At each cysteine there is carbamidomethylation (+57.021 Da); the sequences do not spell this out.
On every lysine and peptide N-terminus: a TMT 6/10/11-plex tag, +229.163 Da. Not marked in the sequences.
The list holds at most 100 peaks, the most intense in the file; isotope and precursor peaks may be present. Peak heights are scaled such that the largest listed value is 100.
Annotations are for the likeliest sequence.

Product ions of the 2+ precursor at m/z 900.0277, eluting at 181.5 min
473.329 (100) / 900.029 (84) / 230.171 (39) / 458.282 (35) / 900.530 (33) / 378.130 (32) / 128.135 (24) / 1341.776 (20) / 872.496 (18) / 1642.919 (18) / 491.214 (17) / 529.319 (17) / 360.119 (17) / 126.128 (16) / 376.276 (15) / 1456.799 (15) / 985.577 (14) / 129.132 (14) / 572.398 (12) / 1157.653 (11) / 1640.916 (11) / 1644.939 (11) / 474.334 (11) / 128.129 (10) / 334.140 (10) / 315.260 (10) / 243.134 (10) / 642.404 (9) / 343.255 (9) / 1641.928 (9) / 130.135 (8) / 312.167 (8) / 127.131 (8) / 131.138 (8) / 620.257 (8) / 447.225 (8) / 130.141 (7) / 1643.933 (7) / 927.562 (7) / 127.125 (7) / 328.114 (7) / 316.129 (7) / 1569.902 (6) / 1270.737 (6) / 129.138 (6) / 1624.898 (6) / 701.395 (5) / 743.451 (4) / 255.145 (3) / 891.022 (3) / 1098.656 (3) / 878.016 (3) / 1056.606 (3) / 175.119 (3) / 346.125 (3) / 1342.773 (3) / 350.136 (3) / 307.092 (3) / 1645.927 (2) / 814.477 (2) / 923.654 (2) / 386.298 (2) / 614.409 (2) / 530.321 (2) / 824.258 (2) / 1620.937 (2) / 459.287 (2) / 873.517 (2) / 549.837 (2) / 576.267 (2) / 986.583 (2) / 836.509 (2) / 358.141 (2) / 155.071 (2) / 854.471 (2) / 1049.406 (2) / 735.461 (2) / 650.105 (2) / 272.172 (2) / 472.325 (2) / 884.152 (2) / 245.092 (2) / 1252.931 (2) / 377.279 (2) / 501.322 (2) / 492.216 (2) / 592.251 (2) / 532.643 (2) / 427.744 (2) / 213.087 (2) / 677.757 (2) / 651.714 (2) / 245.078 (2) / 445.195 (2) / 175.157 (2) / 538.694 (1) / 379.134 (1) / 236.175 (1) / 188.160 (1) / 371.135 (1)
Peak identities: 900.029 (p^2+), 230.171 (intact tag), 458.282 (b2), 900.530 (p^2+ isotope), 128.135 (tag reporter), 1341.776 (y13), 872.496 (b6), 529.319 (b3), 126.128 (tag reporter), 1456.799 (y14), 985.577 (b7), 129.132 (tag reporter), 1157.653 (y11), 128.129 (tag reporter), 315.260 (a1), 642.404 (b4), 343.255 (b1), 130.135 (tag reporter), 312.167 (y3-NH3), 127.131 (tag reporter), 131.138 (tag reporter), 130.141 (tag reporter), 927.562 (y9), 127.125 (tag reporter), 1270.737 (y12), 129.138 (tag reporter), 701.395 (y7), 743.451 (b5), 255.145 (y2-NH3), 891.022 (p-H2O^2+), 1098.656 (b8), 1056.606 (y10), 175.119 (y1), 1342.773 (y13 isotope), 814.477 (y8), 614.409 (a4), 530.321 (b3 isotope), 459.287 (b2 isotope), 986.583 (b7 isotope), 272.172 (y2), 501.322 (a3)
Likeliest peptide: LDALTELLSTALGPR (high)
Monoisotopic mass: 1798.0403 Da
Explained intensity: 55%
Backbone bonds with an ion: 10 of 14
From protein: Intermediate conductance calcium-activated potassium channel protein 4 (KCNN4, O15554)
Observed mass: 1798.041 Da
Order not shown by the fragments: S9-G13

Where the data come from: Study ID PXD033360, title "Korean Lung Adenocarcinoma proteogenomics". Sampled organism(s): Homo sapiens. Sample details: material: lung tissue; clinical group: never-smoker lung adenocarcinoma without EGFR or ALK alteration; extract: tryptic peptides, high-pH reversed-phase fraction, global proteome; fraction: 12. Cleaved with trypsin. How were the spectra acquired? On Q Exactive, using HCD.